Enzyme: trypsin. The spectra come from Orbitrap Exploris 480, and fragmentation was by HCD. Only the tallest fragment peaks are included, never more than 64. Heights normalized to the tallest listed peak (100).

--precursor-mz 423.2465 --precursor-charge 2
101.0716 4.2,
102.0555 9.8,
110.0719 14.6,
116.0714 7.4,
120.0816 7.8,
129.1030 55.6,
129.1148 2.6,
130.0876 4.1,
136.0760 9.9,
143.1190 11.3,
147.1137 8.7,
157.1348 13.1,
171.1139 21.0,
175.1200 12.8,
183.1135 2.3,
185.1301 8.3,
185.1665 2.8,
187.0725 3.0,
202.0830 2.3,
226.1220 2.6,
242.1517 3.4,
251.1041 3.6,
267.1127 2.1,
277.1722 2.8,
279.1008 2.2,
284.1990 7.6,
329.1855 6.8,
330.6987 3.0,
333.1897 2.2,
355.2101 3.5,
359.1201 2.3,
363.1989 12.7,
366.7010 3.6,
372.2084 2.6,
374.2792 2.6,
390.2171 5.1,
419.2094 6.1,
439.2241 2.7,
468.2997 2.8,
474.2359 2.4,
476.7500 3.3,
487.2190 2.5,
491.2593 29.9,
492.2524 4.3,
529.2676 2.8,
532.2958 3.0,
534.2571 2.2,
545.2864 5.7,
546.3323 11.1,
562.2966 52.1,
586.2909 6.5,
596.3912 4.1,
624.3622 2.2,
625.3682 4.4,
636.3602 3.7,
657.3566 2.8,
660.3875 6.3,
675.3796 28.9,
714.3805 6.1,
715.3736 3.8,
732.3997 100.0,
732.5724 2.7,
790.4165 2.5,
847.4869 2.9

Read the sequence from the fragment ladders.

For precursor m/z 423.2465 and charge 2+: neutral mass 844.478 Da.

y fragments, read from the C-terminus, starting with one water and one proton (19.018):
y1 175.1200: +156.1022 = R
y3 363.1989: +188.0789 = a gap, perhaps G + M, or S + T
y4 491.2593: +128.0604 = Q
y5 562.2966: +71.0373 = A
y6 675.3796: +113.0830 = L/I
y7 732.3997: +57.0201 = G
Last y ion to whole peptide (MH+): 113.09 = L/I

The b series is read from the N-terminus and starts from a proton (1.007):
b2 171.1139: +170.1066 = a gap, perhaps A + V, or G + L/I
b3 284.1990: +113.0851 = L/I

These singly charged ions give only part of the sequence: LGLAQ[188.0789 Da]R. L is written for L/I.

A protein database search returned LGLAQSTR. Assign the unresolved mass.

ST accounts for the 188.0789 gap (calc. 188.080).
The peptide's calculated mass is 844.477 Da.

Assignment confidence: 99%
Peak identities: imm Q = 101.0716 | imm R = 129.1148 | a2 = 143.1190 | int LA-CO = 157.1348 | b2 = 171.1139 | y1 = 175.1200 | int LA = 185.1301 | int GLA = 242.1517 | b3 = 284.1990 | y6-H2O 2+ = 329.1855 | y3 = 363.1989 | y7 2+ = 366.7010 | y4-NH3 = 474.2359 | y4 = 491.2593 | y5 = 562.2966 | y6 = 675.3796 | y7-H2O = 714.3805 | y7-NH3 = 715.3736 | y7 = 732.3997